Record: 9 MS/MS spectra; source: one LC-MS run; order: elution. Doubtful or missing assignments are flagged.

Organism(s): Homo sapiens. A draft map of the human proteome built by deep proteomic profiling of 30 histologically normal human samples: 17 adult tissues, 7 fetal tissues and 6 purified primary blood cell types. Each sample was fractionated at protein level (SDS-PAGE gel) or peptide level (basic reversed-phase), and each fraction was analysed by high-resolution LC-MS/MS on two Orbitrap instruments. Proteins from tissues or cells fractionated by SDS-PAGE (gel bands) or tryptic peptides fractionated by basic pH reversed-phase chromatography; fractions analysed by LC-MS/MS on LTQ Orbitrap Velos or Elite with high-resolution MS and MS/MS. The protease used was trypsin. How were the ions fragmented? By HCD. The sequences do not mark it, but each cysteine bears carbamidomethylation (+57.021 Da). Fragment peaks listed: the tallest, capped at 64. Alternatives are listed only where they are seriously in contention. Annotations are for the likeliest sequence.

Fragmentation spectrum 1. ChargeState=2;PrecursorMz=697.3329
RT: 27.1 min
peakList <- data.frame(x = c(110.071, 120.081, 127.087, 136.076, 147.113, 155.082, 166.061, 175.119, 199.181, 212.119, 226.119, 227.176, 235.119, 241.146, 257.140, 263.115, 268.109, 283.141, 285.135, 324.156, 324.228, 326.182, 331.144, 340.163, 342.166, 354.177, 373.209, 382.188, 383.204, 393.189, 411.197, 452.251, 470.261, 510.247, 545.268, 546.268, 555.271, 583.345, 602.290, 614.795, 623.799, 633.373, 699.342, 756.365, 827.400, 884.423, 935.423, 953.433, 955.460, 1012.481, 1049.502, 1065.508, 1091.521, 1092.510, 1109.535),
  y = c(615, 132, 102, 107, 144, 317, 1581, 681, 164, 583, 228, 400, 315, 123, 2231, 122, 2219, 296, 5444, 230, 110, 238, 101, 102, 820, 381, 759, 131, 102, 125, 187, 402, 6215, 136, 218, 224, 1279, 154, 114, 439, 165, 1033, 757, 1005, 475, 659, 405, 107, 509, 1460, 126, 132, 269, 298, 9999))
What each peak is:
- y1+ +R, 175.119
- y5+, 545.268
- y6+ +G, 602.290
- y7+ +P, 699.342
- y8+ +G, 756.365
- y9+ +A, 827.400
- y10+ +G, 884.423
- y11+ +A, 955.460
- y12+ +G, 1012.481
- y13+ +P, 1109.535
- y13++, 555.271
- y14++ +H, 623.799
- b2+ +FH, 285.135
- b3+ +P, 382.188
- b5+ +GA, 510.247
- y13-H2O+, 1091.521
- y13-NH3+, 1092.510
- y13-H2O++, 546.268
- y14-H2O++, 614.795
- a2+, 257.140
- int. PG-CO, 127.087
- int. PG, 155.082
- int. PGA, 226.119
- int. HP, 235.119
- int. PGAG, 283.141
- int. PGAGA, 354.177
- int. PGAGAG, 411.197
- immonium H, 110.071
- immonium F, 120.081
Match: FHPGAGAGPGPGTDR
Estimated confidence: near certain
Monoisotopic mass: 1392.6535 Da | Observed mass: 1392.651 Da | Order not fixed by the main ion series: P11-D14

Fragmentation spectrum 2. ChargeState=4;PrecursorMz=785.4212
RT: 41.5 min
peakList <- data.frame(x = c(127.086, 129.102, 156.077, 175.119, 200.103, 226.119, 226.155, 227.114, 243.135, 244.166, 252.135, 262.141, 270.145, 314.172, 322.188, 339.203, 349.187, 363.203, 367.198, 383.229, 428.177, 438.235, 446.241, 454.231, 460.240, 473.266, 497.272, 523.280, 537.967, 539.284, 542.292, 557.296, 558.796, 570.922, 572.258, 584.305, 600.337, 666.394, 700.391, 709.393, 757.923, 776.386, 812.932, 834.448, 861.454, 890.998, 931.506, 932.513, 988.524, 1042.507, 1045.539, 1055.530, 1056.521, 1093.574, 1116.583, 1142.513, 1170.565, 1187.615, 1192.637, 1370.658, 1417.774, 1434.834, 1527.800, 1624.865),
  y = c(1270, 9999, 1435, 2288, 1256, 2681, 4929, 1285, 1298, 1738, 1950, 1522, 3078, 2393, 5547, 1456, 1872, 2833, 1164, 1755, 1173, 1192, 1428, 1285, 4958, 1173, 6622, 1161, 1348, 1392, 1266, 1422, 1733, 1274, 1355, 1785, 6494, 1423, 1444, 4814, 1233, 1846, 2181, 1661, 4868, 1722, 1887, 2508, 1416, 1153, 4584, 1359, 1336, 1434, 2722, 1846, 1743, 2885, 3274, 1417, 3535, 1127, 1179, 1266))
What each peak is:
- y2+ +N[Deamidated]K, 262.141
- y5+ +PQL, 600.337
- y7+ +PH, 834.448
- y8+ +P, 931.506
- y9+ +G, 988.524
- y10+ +G, 1045.539
- y10++, 523.280
- y10+++, 349.187
- y11+ +A, 1116.583
- y11++, 558.796
- y12+ +A, 1187.615
- y16+, 1527.800
- y17+ +P, 1624.865
- y17++, 812.932
- y17+++, 542.292
- y18++ +P, 861.454
- b2+ +PK, 226.155
- b13+, 1417.774
- b13++, 709.393
- b13+++, 473.266
- b14++ +P, 757.923
- b15+++ +P, 537.967
- y1-H2O+, 129.102
- b13-H2O++, 700.391
- b18-NH3++, 932.513
- b25-H2O++, 1192.637
- int. AQ, 200.103
- int. PQ, 226.119
- int. GPP, 252.135
- int. PAT, 270.145
- int. PQL, 339.203
- int. PPPA, 363.203
- int. PPAT, 367.198
- int. PSQD, 428.177
- int. PPATA, 438.235
- int. PQLN[Deamidated], 454.231
- int. PQLAQK, 666.394
Match: PKPQLAQKPSQDVPPPATAAAGGPPHPQLN[Deamidated]K
Estimated confidence: very likely
Monoisotopic mass: 3137.6622 Da | Observed mass: 3137.656 Da | Order not fixed by the main ion series: P1-K2, P3-V13, P16-A19, P25-H26, P27-L29, N30-K31

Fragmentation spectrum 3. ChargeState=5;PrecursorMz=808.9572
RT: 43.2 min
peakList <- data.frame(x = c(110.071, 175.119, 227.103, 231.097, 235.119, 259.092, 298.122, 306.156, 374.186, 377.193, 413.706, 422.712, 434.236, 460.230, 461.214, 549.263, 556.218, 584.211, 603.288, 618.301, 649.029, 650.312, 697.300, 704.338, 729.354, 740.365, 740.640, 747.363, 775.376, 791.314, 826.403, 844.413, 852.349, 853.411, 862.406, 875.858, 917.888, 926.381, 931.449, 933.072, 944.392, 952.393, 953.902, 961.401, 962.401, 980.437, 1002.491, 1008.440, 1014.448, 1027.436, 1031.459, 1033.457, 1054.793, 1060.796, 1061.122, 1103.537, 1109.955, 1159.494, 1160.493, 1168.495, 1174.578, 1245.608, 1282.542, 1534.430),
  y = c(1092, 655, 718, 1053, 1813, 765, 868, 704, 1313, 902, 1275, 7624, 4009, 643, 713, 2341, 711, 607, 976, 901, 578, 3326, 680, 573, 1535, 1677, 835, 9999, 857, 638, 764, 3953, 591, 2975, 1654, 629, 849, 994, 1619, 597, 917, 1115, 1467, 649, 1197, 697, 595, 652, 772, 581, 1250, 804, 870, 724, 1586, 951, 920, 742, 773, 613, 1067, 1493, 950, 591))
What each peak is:
- y1+ +R, 175.119
- y4+ +GTT, 434.236
- y5+ +D, 549.263
- y6+ +T, 650.312
- y7+ +P, 747.363
- y7++, 374.186
- y8+ +P, 844.413
- y8++, 422.712
- y9+ +S, 931.449
- y10+ +A, 1002.491
- y11+ +T, 1103.537
- y12+ +A, 1174.578
- y13+ +A, 1245.608
- y15++ +PH, 740.365
- y17++ +PE, 853.411
- b2+ +EE, 259.092
- b5+ +MGH, 584.211
- b6+ +L, 697.300
- b9+ +MQA, 1027.436
- b16++, 917.888
- b21++, 1168.495
- y7-H2O+, 729.354
- y8-H2O+, 826.403
- y8-H2O++, 413.706
- b17-H2O++, 944.392
- b20-H2O++, 1109.955
- b21-H2O++, 1159.494
- a2+, 231.097
- a5+, 556.218
- int. PE, 227.103
- int. PH, 235.119
- int. PHA, 306.156
- int. PHAA, 377.193
- int. PEPH, 461.214
- int. PEPHAA, 603.288
- immonium H, 110.071
Match: EEMGHLMQAEDTSHHTAPM[Oxidation]SVPEPHAATASPPTDGTTR
Estimated confidence: likely
Alternative assignments: EEMGHLM[Oxidation]QAEDTSHHTAPMSVPEPHAATASPPTDGTTR - long shot
Same sequence; the site is what is uncertain.
Observed mass: 4039.750 Da

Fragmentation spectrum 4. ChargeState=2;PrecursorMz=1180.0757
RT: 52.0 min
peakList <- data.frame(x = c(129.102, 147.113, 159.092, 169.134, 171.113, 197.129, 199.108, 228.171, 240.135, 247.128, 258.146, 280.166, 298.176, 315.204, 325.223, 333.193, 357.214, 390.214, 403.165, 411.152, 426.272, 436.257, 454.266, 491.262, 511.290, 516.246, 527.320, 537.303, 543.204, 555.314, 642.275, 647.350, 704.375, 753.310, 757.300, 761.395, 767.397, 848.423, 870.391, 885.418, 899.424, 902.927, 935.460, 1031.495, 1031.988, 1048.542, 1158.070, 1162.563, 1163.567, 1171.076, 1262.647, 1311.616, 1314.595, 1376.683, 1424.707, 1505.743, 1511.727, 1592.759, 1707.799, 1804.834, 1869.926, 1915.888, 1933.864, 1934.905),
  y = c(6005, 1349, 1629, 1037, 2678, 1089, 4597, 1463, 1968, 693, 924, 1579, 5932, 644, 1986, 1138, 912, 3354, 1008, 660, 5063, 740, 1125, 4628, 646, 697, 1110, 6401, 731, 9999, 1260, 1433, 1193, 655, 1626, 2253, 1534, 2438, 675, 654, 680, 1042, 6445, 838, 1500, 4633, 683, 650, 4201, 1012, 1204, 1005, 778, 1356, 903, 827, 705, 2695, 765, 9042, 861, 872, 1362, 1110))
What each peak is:
- y1+ +K, 147.113
- y2+ +W, 333.193
- y3+ +G, 390.214
- y4+ +T, 491.262
- y6+ +GV, 647.350
- y7+ +G, 704.375
- y8+ +G, 761.395
- y9+ +S, 848.423
- y10+ +S, 935.460
- y11+ +I, 1048.542
- y12+ +D, 1163.567
- y13+ +V, 1262.647
- y14+ +N, 1376.683
- y15+ +E, 1505.743
- y16+ +S, 1592.759
- y17+ +N[Deamidated], 1707.799
- y18+ +P, 1804.834
- y18++, 902.927
- y19+ +E, 1933.864
- y20++ +K, 1031.495
- b2+ +TP, 199.108
- b3+ +V, 298.176
- b4+ +K, 426.272
- b5+ +E, 555.314
- b7+ +PN[Deamidated], 767.397
- b12+, 1311.616
- b13+ +I, 1424.707
- b14+ +S, 1511.727
- b18++, 885.418
- y1-H2O+, 129.102
- y19-H2O+, 1915.888
- b3-H2O+, 280.166
- b5-H2O+, 537.303
- a2+, 171.113
- a5+, 527.320
- p-H2O++, 1171.076
- int. PV-CO, 169.134
- int. PV, 197.129
- int. VK, 228.171
- int. KE-H2O, 240.135
- int. KE, 258.146
- int. PVK, 325.223
- int. VKE, 357.214
- int. PVKE, 454.266
- int. PN[Deamidated]SEN, 543.204
- int. PN[Deamidated]SENV, 642.275
- immonium W, 159.092
- y20++ 13C, 1031.988
Match: TPVKEPN[Deamidated]SENVDISSGGGVTGWK
Estimated confidence: near certain
Monoisotopic mass: 2358.1339 Da | Observed mass: 2358.137 Da | Order not fixed by the main ion series: T1-P2

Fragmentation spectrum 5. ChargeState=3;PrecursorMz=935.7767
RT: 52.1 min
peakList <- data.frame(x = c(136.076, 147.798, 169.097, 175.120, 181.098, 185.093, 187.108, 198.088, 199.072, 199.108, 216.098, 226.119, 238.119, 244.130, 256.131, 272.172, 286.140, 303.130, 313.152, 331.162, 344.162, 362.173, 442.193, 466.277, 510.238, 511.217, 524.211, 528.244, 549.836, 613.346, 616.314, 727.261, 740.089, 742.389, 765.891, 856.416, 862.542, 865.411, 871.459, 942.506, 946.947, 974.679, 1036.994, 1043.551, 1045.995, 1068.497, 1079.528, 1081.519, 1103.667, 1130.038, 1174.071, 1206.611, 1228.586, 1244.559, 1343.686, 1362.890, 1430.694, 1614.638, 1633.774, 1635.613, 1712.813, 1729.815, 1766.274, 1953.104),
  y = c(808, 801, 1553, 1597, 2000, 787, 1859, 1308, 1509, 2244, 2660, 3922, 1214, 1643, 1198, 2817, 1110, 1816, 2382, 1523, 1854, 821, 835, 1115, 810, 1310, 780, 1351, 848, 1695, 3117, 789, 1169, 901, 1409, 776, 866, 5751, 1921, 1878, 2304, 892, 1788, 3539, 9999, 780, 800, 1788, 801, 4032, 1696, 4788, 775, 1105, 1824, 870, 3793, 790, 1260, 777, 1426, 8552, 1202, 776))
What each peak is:
- y1+ +R, 175.120
- y2+ +P, 272.172
- y5+ +QNV, 613.346
- y6+ +E, 742.389
- y8+ +SL, 942.506
- y9+ +T, 1043.551
- y10+ +Y, 1206.611
- y11+ +H, 1343.686
- y12+ +S, 1430.694
- y15+ +PSD, 1729.815
- y15++, 865.411
- y16++ +Y, 946.947
- y18++ +PT, 1045.995
- y19++ +A, 1081.519
- y20++ +P, 1130.038
- b3+ +GSV, 244.130
- b4+ +S, 331.162
- y15-NH3+, 1712.813
- y15-H2O++, 856.416
- y18-H2O++, 1036.994
- y22-H2O++, 1228.586
- b3-H2O+, 226.119
- b4-H2O+, 313.152
- b5-NH3+, 442.193
- b6-H2O+, 528.244
- int. PA, 169.097
- int. PT-H2O, 181.098
- int. SP, 185.093
- int. SV, 187.108
- int. SQ-H2O, 198.088
- int. PT, 199.108
- int. SQ, 216.098
- int. SPA-H2O, 238.119
- int. SPA, 256.131
- int. SQS, 303.130
- int. PTY-H2O, 344.162
- int. PTY, 362.173
- int. PSDSH, 524.211
- immonium Y, 136.076
Match: GSVSQSPAPTYPSDSHYTSLEQNVPR isolated at M+1
Estimated confidence: very likely
Monoisotopic mass: 2803.3049 Da | Observed mass: 2804.308 Da (M+1 peak) | Order not fixed by the main ion series: G1-V3, Q5-S6, P9-T10, P12-D14, S19-L20, Q22-V24

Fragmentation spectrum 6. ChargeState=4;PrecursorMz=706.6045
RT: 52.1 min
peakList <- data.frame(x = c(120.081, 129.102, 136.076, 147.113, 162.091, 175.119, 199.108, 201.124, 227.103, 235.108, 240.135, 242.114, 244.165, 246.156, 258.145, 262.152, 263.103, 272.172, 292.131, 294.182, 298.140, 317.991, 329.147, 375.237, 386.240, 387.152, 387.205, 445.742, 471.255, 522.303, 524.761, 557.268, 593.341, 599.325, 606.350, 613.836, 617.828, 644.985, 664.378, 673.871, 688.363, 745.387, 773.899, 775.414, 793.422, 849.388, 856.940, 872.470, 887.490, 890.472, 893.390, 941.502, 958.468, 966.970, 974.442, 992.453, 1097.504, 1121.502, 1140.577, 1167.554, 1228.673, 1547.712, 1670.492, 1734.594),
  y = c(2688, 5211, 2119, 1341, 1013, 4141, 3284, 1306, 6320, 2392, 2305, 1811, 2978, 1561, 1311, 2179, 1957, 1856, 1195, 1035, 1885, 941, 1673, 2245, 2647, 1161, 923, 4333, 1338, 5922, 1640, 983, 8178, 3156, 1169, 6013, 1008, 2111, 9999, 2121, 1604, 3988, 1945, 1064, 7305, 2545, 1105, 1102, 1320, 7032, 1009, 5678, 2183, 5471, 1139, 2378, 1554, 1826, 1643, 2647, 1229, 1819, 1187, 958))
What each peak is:
- y1+ +R, 175.119
- y2+ +S, 262.152
- y3+ +L, 375.237
- y4+ +F, 522.303
- y5+ +A, 593.341
- y6+ +A, 664.378
- y7+ +E, 793.422
- y8+ +P, 890.472
- y8++, 445.742
- b2+ +KE, 258.145
- b3+ +K, 386.240
- b8+, 941.502
- b8++, 471.255
- b12++, 688.363
- b13++ +N, 745.387
- b14++ +G, 773.899
- b18++, 966.970
- b18+++, 644.985
- y7-H2O+, 775.414
- y8-H2O+, 872.470
- b2-H2O+, 240.135
- b16-H2O++, 856.940
- int. PE-CO, 199.108
- int. LS, 201.124
- int. PE, 227.103
- int. GPS, 242.114
- int. PEA, 298.140
- int. GPSS, 329.147
- int. PSSD, 387.152
- immonium F, 120.081
Match: KEKPELSEPSHLNGPSSDPEAAFLSR isolated at M+1
Estimated confidence: very likely
Monoisotopic mass: 2821.3883 Da | Observed mass: 2822.389 Da (M+1 peak) | Order not fixed by the main ion series: K1-E2, P4-E8, P9-L12, P15-D18

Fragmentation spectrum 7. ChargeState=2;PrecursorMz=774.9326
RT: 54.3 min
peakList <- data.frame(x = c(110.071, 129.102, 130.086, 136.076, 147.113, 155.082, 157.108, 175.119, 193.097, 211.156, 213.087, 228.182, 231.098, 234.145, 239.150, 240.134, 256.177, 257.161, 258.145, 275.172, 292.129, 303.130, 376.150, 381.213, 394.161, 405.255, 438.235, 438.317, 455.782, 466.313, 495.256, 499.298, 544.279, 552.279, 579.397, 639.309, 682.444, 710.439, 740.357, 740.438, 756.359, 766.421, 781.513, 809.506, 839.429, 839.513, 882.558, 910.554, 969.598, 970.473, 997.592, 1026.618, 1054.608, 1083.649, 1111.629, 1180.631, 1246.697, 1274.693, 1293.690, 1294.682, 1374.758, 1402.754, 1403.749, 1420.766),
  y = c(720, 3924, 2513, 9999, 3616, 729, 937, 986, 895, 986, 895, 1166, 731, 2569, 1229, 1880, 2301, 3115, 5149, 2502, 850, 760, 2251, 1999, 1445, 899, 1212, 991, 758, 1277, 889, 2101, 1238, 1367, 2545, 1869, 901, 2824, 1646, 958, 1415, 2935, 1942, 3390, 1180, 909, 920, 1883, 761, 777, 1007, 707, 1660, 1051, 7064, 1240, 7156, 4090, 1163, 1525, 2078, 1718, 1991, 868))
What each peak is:
- y1+ +K, 147.113
- y2+ +Q, 275.172
- y3+ +Y, 438.235
- y4+ +G, 495.256
- y5+ +G, 552.279
- y6+ +S, 639.309
- y7+ +T, 740.357
- y8+ +V, 839.429
- y9+ +M, 970.473
- y12+ +PIL, 1293.690
- b2+ +RV, 256.177
- b4+ +PI, 466.313
- b5+ +L, 579.397
- b6+ +M, 710.439
- b7+ +V, 809.506
- b7++, 405.255
- b8+ +T, 910.554
- b8++, 455.782
- b9+ +S, 997.592
- b9++, 499.298
- b10+ +G, 1054.608
- b11+ +G, 1111.629
- b12+ +Y, 1274.693
- b13+ +Q, 1402.754
- y1-H2O+, 129.102
- y1-NH3+, 130.086
- y2-H2O+, 257.161
- y2-NH3+, 258.145
- y13-H2O+, 1374.758
- b2-NH3+, 239.150
- a2+, 228.182
- a4+, 438.317
- a6+, 682.444
- a7+, 781.513
- a8+, 882.558
- a9+, 969.598
- a10+, 1026.618
- a12+, 1246.697
- p-NH3++, 766.421
- int. YQ, 292.129
- int. TSGG, 303.130
- immonium Y, 136.076
- y12+ 13C, 1294.682
- b13+ 13C, 1403.749
Match: RVPILMVTSGGYQK
Estimated confidence: near certain
Monoisotopic mass: 1547.8494 Da | Observed mass: 1547.851 Da | Order not fixed by the main ion series: R1-V2, P3-I4

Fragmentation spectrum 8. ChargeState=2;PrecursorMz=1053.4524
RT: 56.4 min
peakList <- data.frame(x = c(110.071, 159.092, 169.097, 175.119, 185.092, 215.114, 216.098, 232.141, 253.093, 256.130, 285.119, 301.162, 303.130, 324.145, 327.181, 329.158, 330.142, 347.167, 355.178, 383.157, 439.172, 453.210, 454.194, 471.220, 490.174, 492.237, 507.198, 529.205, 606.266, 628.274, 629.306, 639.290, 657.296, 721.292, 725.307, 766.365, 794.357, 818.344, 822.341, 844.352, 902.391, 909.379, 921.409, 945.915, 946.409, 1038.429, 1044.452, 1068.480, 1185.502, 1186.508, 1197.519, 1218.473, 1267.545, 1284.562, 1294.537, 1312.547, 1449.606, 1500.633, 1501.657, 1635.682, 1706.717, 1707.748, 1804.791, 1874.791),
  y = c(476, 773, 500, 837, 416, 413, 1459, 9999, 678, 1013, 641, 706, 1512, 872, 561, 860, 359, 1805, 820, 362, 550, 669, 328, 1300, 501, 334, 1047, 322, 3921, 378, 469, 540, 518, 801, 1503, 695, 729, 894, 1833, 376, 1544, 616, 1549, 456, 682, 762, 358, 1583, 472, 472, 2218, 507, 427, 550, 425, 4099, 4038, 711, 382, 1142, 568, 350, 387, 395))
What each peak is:
- y1+ +R, 175.119
- y2+ +G, 232.141
- y3+ +N[Deamidated], 347.167
- y4+ +C, 507.198
- y5+ +V, 606.266
- y6+ +D, 721.292
- y7+ +T, 822.341
- y8+ +V, 921.409
- y9+ +F, 1068.480
- y10+ +E, 1197.519
- y11+ +D, 1312.547
- y12+ +H, 1449.606
- y12++, 725.307
- y13+ +W, 1635.682
- y13++, 818.344
- y14+ +A, 1706.717
- y15++ +P, 902.391
- y16++ +S, 945.915
- b2+ +TN, 216.098
- b3+ +S, 303.130
- b5+ +PA, 471.220
- b6+ +W, 657.296
- b7+ +H, 794.357
- b8+ +D, 909.379
- b9+ +E, 1038.429
- b10+ +F, 1185.502
- b11+ +V, 1284.562
- b13+ +TD, 1500.633
- y2-NH3+, 215.114
- y3-H2O+, 329.158
- y3-NH3+, 330.142
- y4-NH3+, 490.174
- y11-H2O+, 1294.537
- b3-H2O+, 285.119
- b4-NH3+, 383.157
- b5-H2O+, 453.210
- b5-NH3+, 454.194
- b6-H2O+, 639.290
- b11-NH3+, 1267.545
- a6+, 629.306
- a7+, 766.365
- p-H2O++, 1044.452
- int. PA, 169.097
- int. SP, 185.092
- int. HD, 253.093
- int. SPA, 256.130
- int. WH, 324.145
- int. PAW, 355.178
- int. WHD, 439.172
- int. PAWH, 492.237
- int. HDEF, 529.205
- immonium H, 110.071
- immonium W, 159.092
- y16++ 13C, 946.409
- b10+ 13C, 1186.508
Match: TNSPAWHDEFVTDVCN[Deamidated]GR
Estimated confidence: near certain
Monoisotopic mass: 2104.8909 Da | Observed mass: 2104.890 Da | Order not fixed by the main ion series: T1-N2

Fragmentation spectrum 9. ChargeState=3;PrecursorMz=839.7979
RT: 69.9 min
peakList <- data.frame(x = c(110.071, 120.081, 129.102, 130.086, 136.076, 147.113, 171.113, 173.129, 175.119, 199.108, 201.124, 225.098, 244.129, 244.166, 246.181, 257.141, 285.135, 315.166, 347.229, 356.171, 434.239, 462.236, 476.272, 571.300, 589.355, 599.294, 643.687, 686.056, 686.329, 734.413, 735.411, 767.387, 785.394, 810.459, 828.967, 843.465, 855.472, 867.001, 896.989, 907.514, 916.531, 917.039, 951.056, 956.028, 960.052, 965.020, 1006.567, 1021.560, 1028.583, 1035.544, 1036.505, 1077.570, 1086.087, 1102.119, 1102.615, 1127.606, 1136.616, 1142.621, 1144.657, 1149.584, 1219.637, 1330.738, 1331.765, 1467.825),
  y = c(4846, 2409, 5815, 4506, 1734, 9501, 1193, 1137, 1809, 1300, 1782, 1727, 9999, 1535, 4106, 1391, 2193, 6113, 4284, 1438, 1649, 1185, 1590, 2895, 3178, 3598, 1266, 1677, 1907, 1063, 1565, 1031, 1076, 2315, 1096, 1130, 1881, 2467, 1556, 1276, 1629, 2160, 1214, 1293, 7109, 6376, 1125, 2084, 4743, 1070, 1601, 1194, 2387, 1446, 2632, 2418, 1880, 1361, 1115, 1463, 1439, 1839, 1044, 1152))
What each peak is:
- y1+ +K, 147.113
- y2+ +V, 246.181
- y3+ +T, 347.229
- y4+ +E, 476.272
- y5+ +L, 589.355
- y8+ +LVD, 916.531
- y10+ +PE, 1142.621
- y14++, 810.459
- y15++ +I, 867.001
- y17++ +SV, 960.052
- y18++ +H, 1028.583
- y19++ +F, 1102.119
- b3+ +SGV, 244.129
- b4+ +A, 315.166
- b5+ +F, 462.236
- b6+ +H, 599.294
- b7+ +S, 686.329
- b8+ +V, 785.394
- b10+ +IH, 1035.544
- b17++, 907.514
- b18++ +D, 965.020
- b19++ +L, 1021.560
- b20++ +E, 1086.087
- b21++ +T, 1136.616
- y1-H2O+, 129.102
- y1-NH3+, 130.086
- y17-H2O++, 951.056
- b8-H2O+, 767.387
- b20-NH3++, 1077.570
- b21-H2O++, 1127.606
- a5+, 434.239
- a6+, 571.300
- int. VA, 171.113
- int. TV-CO, 173.129
- int. TV, 201.124
- int. HS, 225.098
- int. FH-CO, 257.141
- int. FH, 285.135
- int. AFH, 356.171
- immonium H, 110.071
- immonium F, 120.081
- y19++ 13C, 1102.615
Match: SGVAFHSVIHAIRPELVDLETVK
Estimated confidence: near certain
Monoisotopic mass: 2516.3751 Da | Observed mass: 2516.372 Da | Order not fixed by the main ion series: S1-V3, A11-R13, P14-E15, L16-V17